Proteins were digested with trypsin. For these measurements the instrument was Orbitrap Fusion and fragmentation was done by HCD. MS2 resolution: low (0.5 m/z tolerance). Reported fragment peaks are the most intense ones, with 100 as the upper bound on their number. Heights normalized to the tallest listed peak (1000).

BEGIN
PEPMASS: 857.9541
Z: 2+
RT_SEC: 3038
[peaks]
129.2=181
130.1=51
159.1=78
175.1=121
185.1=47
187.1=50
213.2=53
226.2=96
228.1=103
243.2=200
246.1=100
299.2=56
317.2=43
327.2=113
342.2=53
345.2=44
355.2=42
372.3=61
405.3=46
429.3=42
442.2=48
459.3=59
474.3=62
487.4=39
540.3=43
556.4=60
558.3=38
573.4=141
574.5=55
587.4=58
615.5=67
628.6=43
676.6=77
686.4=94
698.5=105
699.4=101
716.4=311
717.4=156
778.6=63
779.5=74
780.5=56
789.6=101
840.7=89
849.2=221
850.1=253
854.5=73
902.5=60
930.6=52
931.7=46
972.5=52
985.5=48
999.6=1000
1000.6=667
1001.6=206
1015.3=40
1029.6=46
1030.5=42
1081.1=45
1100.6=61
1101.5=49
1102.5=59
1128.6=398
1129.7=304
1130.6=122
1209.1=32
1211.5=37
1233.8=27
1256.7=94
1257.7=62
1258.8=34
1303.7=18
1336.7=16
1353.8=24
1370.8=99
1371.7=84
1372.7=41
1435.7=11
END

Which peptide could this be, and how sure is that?
SASVNKEPICLPGIMR (99%)

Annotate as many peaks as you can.
175.1 y1
573.4 y5
686.4 y6
789.6 y7
902.5 y8
999.6 y9
1128.6 y10
1256.7 y11
1370.8 y12
159.1 b2
246.1 b3
345.2 b4
587.4 b6
716.4 b7
1029.6 b10
556.4 y5-17
228.1 b3-18
327.2 b4-18
442.2 b5-17
698.5 b7-18
317.2 a4
849.2 parent-18^2+
574.5 y5 M+1
717.4 b7 M+1
1000.6 y9 M+1
1129.7 y10 M+1
1257.7 y11 M+1
1371.7 y12 M+1

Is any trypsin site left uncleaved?
n = 1; after K6.

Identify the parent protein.
LIM domain only 7 (Lmo7, A0AAQ4VMW3), residues 1528 to 1543.

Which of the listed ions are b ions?
b2, b3, b4, b6, b7 and b10.